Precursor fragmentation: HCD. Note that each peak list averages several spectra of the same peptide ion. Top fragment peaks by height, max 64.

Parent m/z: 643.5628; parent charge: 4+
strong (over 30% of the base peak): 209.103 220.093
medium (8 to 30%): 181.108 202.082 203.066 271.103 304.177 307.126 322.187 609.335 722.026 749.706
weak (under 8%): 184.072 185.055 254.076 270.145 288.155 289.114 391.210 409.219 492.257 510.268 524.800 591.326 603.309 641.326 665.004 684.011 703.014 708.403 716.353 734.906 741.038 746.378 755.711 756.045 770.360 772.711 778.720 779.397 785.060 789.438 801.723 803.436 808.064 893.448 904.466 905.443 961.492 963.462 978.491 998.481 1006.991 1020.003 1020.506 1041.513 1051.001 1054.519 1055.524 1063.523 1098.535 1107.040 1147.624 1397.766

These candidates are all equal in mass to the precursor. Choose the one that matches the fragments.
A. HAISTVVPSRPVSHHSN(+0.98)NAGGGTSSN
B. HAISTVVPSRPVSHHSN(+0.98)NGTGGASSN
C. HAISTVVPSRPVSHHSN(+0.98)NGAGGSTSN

Option A. Matched b and y ions: 20 for A, 16 for B and 17 for C.

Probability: 85%
Not ruled out: HAISTVVPSRPVSHHSNN(+0.98)AGGGTSSN (prob. 15%)
Peaks accounted for (first sequence): 181.108 [a2], 202.082 [y2-H2O], 203.066 [y2-NH3], 209.103 [b2], 220.093 [y2], 270.145 [int STV-H2O], 288.155 [int STV], 289.114 [y3-H2O], 304.177 [b3-H2O], 307.126 [y3], 322.187 [b3], 391.210 [b4-H2O], 409.219 [b4], 492.257 [b5-H2O], 510.268 [b5], 524.800 [b10^2], 591.326 [b6-H2O], 603.309 [b17^3], 609.335 [b6], 641.326 [b18^3], 665.004 [b19^3], 684.011 [b20^3], 703.014 [b21^3], 708.403 [b7], 722.026 [b22^3], 734.906 [b14^2], 755.711 [b23^3], 756.045 [b23^3+i], 803.436 [b15^2], 904.466 [b17^2], 961.492 [b18^2]